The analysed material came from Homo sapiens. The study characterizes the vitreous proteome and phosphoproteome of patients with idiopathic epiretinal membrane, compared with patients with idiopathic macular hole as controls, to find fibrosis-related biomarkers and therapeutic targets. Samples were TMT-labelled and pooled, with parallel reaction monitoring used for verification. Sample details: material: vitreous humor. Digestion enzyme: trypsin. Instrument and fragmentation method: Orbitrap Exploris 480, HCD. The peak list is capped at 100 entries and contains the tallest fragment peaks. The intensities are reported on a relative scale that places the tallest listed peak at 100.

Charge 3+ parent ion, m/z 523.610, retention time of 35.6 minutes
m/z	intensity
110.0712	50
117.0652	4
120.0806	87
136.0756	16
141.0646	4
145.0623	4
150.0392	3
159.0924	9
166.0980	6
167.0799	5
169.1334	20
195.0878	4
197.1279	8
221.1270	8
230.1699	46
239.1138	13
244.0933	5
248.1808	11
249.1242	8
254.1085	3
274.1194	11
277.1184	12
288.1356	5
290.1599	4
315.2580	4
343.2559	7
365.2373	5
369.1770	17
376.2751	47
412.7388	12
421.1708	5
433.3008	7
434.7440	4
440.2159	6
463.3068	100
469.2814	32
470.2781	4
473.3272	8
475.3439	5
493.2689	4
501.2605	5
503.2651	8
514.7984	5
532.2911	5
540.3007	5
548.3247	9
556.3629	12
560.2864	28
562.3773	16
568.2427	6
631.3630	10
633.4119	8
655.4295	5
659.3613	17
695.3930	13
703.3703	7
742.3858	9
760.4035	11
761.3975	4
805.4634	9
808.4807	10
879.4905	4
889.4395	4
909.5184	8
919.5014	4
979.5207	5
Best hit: GSFEFPVGDAVSK(+229.16) [99%]
PTMs: a TMT 6/10/11-plex tag on K13
Calculated mass: 1567.8085 Da
Intensity explained: 44%
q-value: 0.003
Measured neutral mass: 1567.808 Da
Order not fixed by the main ion series: G1-S2, F3-E4, P6-V7, G8-D9
Peak annotations: 463.3068 is y2 | 120.0806 is imm F | 376.2751 is y1 | 230.1699 is whole tag | 369.1770 is PVGD internal | 562.3773 is y3 | 274.1194 is b3-H2O | 805.4634 is y6 | 633.4119 is y4 | 440.2159 is PVGDA internal | 568.2427 is b5 | 421.1708 is b4 | 244.0933 is GDA internal | 117.0652 is a2 | 145.0623 is b2